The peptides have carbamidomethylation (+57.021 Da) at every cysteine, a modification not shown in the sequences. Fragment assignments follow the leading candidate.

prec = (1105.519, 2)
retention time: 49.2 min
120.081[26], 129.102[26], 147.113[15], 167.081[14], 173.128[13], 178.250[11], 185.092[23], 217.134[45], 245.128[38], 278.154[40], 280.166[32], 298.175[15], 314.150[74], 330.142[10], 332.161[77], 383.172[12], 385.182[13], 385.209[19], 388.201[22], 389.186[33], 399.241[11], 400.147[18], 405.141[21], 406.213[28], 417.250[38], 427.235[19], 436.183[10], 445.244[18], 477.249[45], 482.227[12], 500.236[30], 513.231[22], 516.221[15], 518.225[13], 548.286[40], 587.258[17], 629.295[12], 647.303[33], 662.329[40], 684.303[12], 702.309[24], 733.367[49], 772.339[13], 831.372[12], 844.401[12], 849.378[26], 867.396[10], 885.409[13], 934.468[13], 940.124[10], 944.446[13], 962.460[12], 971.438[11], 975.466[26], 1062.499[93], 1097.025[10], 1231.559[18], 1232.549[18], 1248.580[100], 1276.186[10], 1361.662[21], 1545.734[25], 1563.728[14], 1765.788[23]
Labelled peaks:
147.113	y1 +K
278.154	y2 +M
406.213	y3 +Q
477.249	y4 +A
548.286	y5 +A
662.329	y6 +N
733.367	y7 +A
975.466	y9 +NQ
1062.499	y10 +S
1248.580	y11 +W
1361.662	y12 +I
1563.728	y13 +W[Oxidation]
1765.788	y15 +SD
245.128	b2 +FP
332.161	b3 +S
445.244	b4 +I
647.303	b6 +SD
849.378	b7 +W[Oxidation]
962.460	b8 +I
129.102	y1-H2O
388.201	y3-H2O
389.186	y3-NH3
844.401	y8-NH3
1231.559	y11-NH3
1545.734	y13-H2O
314.150	b3-H2O
427.235	b4-H2O
629.295	b6-H2O
831.372	b7-H2O
944.446	b8-H2O
217.134	a2
417.250	a4
934.468	a8
167.081	int(PS-H2O)
185.092	int(PS)
280.166	int(PSI-H2O)
298.175	int(PSI)
330.142	int(SNQ)
385.182	int(QANA)
385.209	int(PSIS)
405.141	int(SDW[Oxidation])
500.236	int(PSISD)
516.221	int(WSNQ)
518.225	int(ISDW[Oxidation])
702.309	int(PSISDW[Oxidation])
120.081	immonium F
Peptide candidates:
1. FPSISDW[Oxidation]IWSNQANAAQMK 0.90
Modifications: oxidation on W7 | Monoisotopic mass: 2209.0262 Da | Intensity explained: 85% | Neutral mass: 2209.023 Da | Residues the ladder does not order: F1-P2, S5-D6, N11-Q12

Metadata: The origin of the sample is Prevotella intermedia ATCC 25611 = DSM 20706. Sample details: strain: ATCC 25611. Digestion was done with trypsin. MS instrument: Orbitrap Fusion Lumos.